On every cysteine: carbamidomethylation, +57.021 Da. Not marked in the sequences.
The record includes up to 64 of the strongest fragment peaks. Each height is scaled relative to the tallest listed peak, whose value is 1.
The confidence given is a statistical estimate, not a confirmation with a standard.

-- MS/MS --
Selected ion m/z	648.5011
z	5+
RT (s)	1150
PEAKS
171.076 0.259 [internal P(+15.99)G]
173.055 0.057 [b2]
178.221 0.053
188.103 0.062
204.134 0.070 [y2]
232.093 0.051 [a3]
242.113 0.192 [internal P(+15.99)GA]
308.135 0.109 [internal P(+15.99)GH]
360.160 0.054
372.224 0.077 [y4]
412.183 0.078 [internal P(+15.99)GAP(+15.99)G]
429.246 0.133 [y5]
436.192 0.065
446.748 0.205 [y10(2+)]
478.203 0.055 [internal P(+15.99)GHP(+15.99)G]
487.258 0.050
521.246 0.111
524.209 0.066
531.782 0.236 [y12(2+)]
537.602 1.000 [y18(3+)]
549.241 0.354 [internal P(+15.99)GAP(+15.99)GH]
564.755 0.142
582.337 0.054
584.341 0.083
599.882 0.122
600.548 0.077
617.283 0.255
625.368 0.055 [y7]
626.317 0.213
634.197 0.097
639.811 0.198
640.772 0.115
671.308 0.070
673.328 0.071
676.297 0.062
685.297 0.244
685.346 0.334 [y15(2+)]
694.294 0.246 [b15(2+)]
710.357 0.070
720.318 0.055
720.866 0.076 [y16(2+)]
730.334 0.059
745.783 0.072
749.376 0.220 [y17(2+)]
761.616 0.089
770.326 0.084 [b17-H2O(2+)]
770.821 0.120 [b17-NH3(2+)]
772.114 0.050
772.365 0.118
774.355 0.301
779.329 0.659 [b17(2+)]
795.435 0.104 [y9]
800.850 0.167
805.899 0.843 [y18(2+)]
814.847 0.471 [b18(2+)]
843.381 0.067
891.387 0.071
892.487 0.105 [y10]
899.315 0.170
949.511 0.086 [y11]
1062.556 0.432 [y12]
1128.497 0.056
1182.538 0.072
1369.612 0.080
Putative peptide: DGSP(+15.99)GGKGDRGENGSP(+15.99)GAP(+15.99)GAP(+15.99)GHP(+15.99)GPP(+15.99)GPVGPAGK
Match confidence: long shot

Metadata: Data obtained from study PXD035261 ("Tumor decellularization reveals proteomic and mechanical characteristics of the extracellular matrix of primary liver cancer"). The sample material stems from Homo sapiens. Proteolysis: trypsin. Acquisition details: instrument Orbitrap Fusion Lumos, fragmentation HCD.